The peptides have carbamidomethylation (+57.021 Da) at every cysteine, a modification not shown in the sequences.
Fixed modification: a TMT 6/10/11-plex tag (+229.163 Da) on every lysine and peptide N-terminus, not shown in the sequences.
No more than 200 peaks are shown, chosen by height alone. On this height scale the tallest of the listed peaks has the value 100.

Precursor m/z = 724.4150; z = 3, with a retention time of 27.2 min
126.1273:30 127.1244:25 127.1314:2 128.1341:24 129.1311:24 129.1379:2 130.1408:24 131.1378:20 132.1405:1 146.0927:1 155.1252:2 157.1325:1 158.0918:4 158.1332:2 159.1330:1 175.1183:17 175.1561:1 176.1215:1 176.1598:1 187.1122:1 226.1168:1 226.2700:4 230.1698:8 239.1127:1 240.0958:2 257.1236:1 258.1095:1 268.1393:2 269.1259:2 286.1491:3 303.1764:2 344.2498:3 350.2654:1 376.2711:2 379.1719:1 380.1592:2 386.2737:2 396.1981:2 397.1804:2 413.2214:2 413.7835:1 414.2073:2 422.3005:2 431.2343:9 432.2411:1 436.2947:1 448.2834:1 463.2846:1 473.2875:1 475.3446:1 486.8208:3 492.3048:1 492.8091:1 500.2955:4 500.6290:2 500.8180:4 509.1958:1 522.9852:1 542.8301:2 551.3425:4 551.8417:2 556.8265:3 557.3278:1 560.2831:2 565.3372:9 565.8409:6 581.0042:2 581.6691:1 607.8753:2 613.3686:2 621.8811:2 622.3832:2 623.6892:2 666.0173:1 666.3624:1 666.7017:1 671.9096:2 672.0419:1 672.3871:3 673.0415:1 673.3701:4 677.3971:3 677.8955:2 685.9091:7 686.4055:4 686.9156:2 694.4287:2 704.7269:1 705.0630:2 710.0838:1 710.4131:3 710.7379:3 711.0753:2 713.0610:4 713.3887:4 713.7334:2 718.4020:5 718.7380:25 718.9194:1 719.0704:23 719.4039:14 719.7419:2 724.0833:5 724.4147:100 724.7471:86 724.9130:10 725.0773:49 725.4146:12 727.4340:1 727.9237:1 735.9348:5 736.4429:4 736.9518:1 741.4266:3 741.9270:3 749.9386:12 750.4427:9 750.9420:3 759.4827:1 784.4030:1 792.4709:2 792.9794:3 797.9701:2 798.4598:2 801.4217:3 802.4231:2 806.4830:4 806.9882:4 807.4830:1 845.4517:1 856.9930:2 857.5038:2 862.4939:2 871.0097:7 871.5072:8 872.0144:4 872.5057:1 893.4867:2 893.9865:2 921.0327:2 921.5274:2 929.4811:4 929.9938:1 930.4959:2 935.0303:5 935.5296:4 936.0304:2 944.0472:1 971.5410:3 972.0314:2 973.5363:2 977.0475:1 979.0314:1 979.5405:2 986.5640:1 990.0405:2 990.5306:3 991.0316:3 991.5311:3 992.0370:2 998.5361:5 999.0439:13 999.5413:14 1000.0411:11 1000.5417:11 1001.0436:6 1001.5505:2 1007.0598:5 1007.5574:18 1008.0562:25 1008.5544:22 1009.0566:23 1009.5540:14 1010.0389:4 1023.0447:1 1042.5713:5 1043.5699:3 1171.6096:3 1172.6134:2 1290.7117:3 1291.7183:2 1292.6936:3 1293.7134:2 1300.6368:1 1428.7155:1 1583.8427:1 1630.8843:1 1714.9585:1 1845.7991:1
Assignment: RKQEELQQLEQQR
Estimated confidence: very high
PTMs: only the fixed ones
Elemental formula: C86[13C]8H161N27[15N]2O29
Monoisotopic mass: 2170.2224 Da
Error: +0.4 ppm
Intensity explained: 70%
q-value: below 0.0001
Organism: Homo sapiens
Matched peaks:
| m/z | ion |
|---|---|
| 126.1273 | reporter |
| 127.1244 | reporter |
| 127.1314 | reporter |
| 128.1341 | reporter |
| 129.1311 | reporter |
| 129.1379 | reporter |
| 130.1408 | reporter |
| 131.1378 | reporter |
| 132.1405 | reporter isotope |
| 158.0918 | y1-NH3+ |
| 175.1183 | y1+ |
| 176.1215 | y1+ isotope |
| 230.1698 | intact tag |
| 240.0958 | internal QE-H2O |
| 257.1236 | internal QQ |
| 258.1095 | internal QE |
| 286.1491 | y2-NH3+ |
| 303.1764 | y2+ |
| 386.2737 | b1+ |
| 414.2073 | y3-NH3+ |
| 431.2343 | y3+ |
| 432.2411 | y3+ isotope |
| 436.2947 | b3++ |
| 492.3048 | b4-NH3++ |
| 500.8180 | b4++ |
| 556.8265 | b5-NH3++ |
| 557.3278 | b5-NH3++ isotope |
| 560.2831 | y4+ |
| 565.3372 | b5++ |
| 565.8409 | b5++ isotope |
| 613.3686 | b6-NH3++ |
| 621.8811 | b6++ |
| 622.3832 | b6++ isotope |
| 673.3701 | y5+ |
| 677.3971 | b7-NH3++ |
| 677.8955 | b7-NH3++ isotope |
| 685.9091 | b7++ |
| 686.4055 | b7++ isotope |
| 718.4020 | parent-H2O+++ |
| 718.7380 | parent-NH3+++ |
| 719.0704 | parent-NH3+++ isotope |
| 719.4039 | parent-NH3+++ 2nd isotope |
| 719.7419 | parent-NH3+++ 3rd isotope |
| 724.4147 | parent+++ |
| 724.7471 | parent+++ isotope |
| 725.0773 | parent+++ 2nd isotope |
| 725.4146 | parent+++ 3rd isotope |
| 741.4266 | b8-NH3++ |
| 741.9270 | b8-NH3++ isotope |
| 749.9386 | b8++ |
| 750.4427 | b8++ isotope |
| 750.9420 | b8++ 2nd isotope |
| 784.4030 | y6-NH3+ |
| 797.9701 | b9-NH3++ |
| 801.4217 | y6+ |
| 802.4231 | y6+ isotope |
| 806.4830 | b9++ |
| 806.9882 | b9++ isotope |
| 807.4830 | b9++ 2nd isotope |
| 862.4939 | b10-NH3++ |
| 871.0097 | b10++ |
| 871.5072 | b10++ isotope |
| 872.0144 | b10++ 2nd isotope |
| 893.4867 | y12++ |
| 893.9865 | y12++ isotope |
| 929.4811 | y7+ |
| 935.0303 | b11++ |
| 935.5296 | b11++ isotope |
| 936.0304 | b11++ 2nd isotope |
| 990.0405 | b12-H2O++ |
| 990.5306 | b12-NH3++ |
| 991.0316 | b12-NH3++ isotope |
| 991.5311 | b12-NH3++ 2nd isotope |
| 992.0370 | b12-NH3++ 3rd isotope |
| 999.0439 | b12++ |
| 999.5413 | b12++ isotope |
| 1000.0411 | b12++ 2nd isotope |
| 1000.5417 | b12++ 3rd isotope |
| 1042.5713 | y8+ |
| 1043.5699 | y8+ isotope |
| 1171.6096 | y9+ |
| 1172.6134 | y9+ isotope |
| 1300.6368 | y10+ |
| 1428.7155 | y11+ |

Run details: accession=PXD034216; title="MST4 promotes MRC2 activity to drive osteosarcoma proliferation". Organism(s): Homo sapiens. Conditions of this sample: strain: SaOS-2; material: osteosarcoma cells; tmt mix: MST4 overexpression and empty vector control, three replicates each. Peptides were generated by digestion with trypsin. For these measurements the instrument was Orbitrap Fusion and fragmentation was done by HCD.